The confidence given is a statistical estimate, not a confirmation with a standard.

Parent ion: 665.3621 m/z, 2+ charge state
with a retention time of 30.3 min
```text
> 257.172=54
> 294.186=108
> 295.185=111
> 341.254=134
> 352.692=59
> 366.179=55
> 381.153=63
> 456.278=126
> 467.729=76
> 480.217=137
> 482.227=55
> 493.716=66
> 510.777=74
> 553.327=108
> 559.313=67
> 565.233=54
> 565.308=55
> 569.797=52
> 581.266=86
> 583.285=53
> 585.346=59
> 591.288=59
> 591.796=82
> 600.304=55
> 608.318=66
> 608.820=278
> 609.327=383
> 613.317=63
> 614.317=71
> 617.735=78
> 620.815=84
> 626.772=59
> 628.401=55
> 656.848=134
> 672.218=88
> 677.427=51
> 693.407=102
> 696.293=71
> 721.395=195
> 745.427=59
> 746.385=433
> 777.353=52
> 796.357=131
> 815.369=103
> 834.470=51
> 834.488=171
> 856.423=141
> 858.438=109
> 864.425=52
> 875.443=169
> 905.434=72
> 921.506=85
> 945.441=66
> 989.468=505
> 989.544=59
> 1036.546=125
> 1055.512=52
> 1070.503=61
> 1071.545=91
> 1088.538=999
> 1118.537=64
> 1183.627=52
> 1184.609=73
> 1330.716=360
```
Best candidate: LKVDQHLSDFK (0.99)
Chemical formula: C60H96N16O18 | Error: +0.6 ppm | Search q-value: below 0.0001 | Source protein: Apolipoprotein A-I-like (LOC116042665, A0A8D0A1Z6) | Order not fixed by the main ion series: none
Fragment matches: 294.186 y2 | 341.254 b3 | 352.692 b6-NH3 2+ | 381.153 DQH internal | 456.278 b4 | 480.217 VDQH internal | 600.304 y10-NH3 2+ | 608.820 y10 2+ | 609.327 y5 | 656.848 prec-NH3 2+ | 693.407 a6 | 721.395 b6 | 746.385 y6 | 834.488 b7 | 856.423 y7-H2O | 921.506 b8 | 989.468 y8 | 1036.546 b9 | 1088.538 y9 | 1183.627 b10

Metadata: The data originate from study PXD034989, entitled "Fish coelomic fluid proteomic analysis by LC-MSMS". Proteins were cut into peptides with trypsin. The measurements were made on timsTOF Pro.